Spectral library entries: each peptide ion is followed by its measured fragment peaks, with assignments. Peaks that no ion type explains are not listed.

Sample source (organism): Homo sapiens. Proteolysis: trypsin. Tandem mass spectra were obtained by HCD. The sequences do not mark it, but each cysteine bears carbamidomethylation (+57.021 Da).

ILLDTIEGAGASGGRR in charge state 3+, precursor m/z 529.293
112.087 1 imm. R-17
175.119 7 y1
187.144 4 internal-TI-28
199.180 42 a2
201.124 2 internal-LD-28
215.138 3 internal-TI
217.082 2 internal-DT
227.175 23 b2
229.118 2 internal-LD
312.155 4 internal-LDT-18
330.165 5 internal-LDT
342.203 1 internal-LLD
394.709 16 y9^2+
443.247 2 internal-LLDT
450.225 1 y10-18^2+
459.231 10 y10^2+
515.266 2 y5-17
515.773 8 y11^2+
532.295 1 y5
557.291 3 y12-18^2+
566.297 47 y12^2+
614.805 4 y13-18^2+
623.809 38 y13^2+
643.324 4 y7-17
660.354 3 y7
671.347 6 y14-18^2+
671.845 6 y14-17^2+
680.352 100 y14^2+
714.362 1 y8-17
736.893 23 y15^2+
771.386 6 y9-17
788.413 4 y9
900.432 5 y10-17
917.457 3 y10
Confidence: confident

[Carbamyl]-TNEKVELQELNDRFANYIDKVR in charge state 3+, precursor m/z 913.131
175.119 31 y1
216.098 23 internal-NE-28
229.119 5 internal-VE
240.134 26 internal-EK-18
241.093 21 b2-18
244.093 16 internal-NE
258.144 8 internal-EK
259.103 7 b2
357.214 6 internal-EKV
360.153 5 a3
372.188 7 internal-NEK
388.146 14 b3
402.282 60 y3
598.281 9 b5-17
615.309 13 b5
641.356 27 y10^2+
744.349 6 b6
755.896 5 y12^2+
756.393 6 y12^2+ M+1
784.092 5 y19^3+
793.461 5 y6
812.434 14 y13^2+
812.935 16 y13^2+ M+1
876.952 12 y14^2+
907.453 10 p-17^3+
932.470 10 y15-17^2+
940.984 34 y15^2+
978.542 5 y8
997.526 37 y16^2+
1053.044 10 y17-18^2+
1053.542 16 y17-17^2+
1062.047 94 y17^2+
1103.073 8 y18-17^2+
1103.571 15 y18-17^2+ M+1
1111.581 100 y18^2+
1125.607 7 y9
1175.628 30 y19^2+
1240.152 11 y20^2+
Confidence: confident